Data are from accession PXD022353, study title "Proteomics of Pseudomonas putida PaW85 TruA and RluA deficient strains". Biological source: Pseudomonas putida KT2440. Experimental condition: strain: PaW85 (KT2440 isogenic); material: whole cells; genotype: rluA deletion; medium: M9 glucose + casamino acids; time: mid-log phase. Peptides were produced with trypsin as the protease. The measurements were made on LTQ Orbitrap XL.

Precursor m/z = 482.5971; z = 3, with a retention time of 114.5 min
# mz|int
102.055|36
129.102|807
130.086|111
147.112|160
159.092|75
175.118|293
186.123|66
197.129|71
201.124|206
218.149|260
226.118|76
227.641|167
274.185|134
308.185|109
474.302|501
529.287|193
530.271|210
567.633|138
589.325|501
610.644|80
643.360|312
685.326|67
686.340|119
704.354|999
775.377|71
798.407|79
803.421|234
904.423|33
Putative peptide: GKNVMLVDDSIVR (0.99)
Error: -0.9 ppm
From protein: Amidophosphoribosyltransferase (purF, Q88LD5)
Order not fixed by the main ion series: G1-K2, N3-M5, S10-I11
Identified fragments: 704.354 y6; 474.302 y4; 589.325 y5; 643.360 b6; 175.118 y1; 803.421 y7; 530.271 b5; 201.124 int(SI); 274.185 y2; 686.340 y6-H2O; 186.123 b2